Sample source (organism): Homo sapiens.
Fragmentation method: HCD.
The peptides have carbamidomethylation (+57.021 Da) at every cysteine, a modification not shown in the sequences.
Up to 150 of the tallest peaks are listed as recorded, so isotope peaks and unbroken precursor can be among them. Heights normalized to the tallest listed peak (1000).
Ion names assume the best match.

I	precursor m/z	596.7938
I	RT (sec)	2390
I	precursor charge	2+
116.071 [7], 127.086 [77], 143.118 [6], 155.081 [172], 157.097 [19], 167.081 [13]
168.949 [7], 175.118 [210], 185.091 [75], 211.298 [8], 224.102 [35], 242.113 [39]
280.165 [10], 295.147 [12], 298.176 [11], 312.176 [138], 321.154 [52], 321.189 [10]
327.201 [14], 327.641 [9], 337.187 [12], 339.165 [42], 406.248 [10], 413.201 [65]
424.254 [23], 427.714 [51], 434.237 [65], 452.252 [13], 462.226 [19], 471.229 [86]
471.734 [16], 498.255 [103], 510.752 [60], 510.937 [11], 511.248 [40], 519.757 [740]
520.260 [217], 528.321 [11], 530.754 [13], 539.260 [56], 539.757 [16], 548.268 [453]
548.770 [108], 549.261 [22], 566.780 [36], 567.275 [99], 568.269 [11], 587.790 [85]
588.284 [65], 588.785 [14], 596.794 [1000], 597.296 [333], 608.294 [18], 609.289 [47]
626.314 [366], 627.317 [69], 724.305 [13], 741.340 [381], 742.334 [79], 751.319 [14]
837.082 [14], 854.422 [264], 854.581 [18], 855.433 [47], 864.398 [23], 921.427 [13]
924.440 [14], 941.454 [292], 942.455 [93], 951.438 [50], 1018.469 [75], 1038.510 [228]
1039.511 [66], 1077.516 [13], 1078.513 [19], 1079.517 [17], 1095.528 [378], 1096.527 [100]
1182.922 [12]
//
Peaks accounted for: a2 = 127.09, b2 = 155.08, internal-PS-CO = 157.10, internal-PS-H2O = 167.08, y1 = 175.12, internal-PS = 185.09, internal-GPS-H2O = 224.10, internal-GPS = 242.11, internal-PSL-H2O = 280.17, y2-NH3 = 295.15, internal-PSL = 298.18, y2 = 312.18, b4-H2O = 321.15, b4 = 339.17, internal-PSLD = 413.20, a5 = 424.25, y6^2 = 427.71, b5-H2O = 434.24, b5 = 452.25, y7-H2O^2 = 462.23, y7^2 = 471.23, y7^2+i = 471.73, y3 = 498.26, y8-H2O^2 = 510.75, y8^2 = 519.76, y8^2+i = 520.26, y9-H2O^2 = 539.26, y9-H2O^2+i = 539.76, y9^2 = 548.27, y9^2+i = 548.77, b6-H2O = 549.26, b6 = 567.28, precursor-H2O^2 = 587.79, precursor-NH3^2 = 588.28, precursor-NH3^2+i = 588.79, precursor^2 = 596.79, precursor^2+i = 597.30, y4-NH3 = 609.29, y4 = 626.31, y4+i = 627.32, y5 = 741.34, y6 = 854.42, y6+i = 855.43, y7 = 941.45, y7+i = 942.46, b9 = 1018.47, y8 = 1038.51, y8+i = 1039.51, y9-H2O = 1077.52, y9 = 1095.53, y9+i = 1096.53
Possible peptides: {"PGPSLDQWHR": 0.99}
Modifications: none | Calculated monoisotopic mass: 1191.5785 Da | Precursor error: -4.6 ppm | Share of listed intensity explained: 93% | Taxon: Homo sapiens | Order taken from the database: none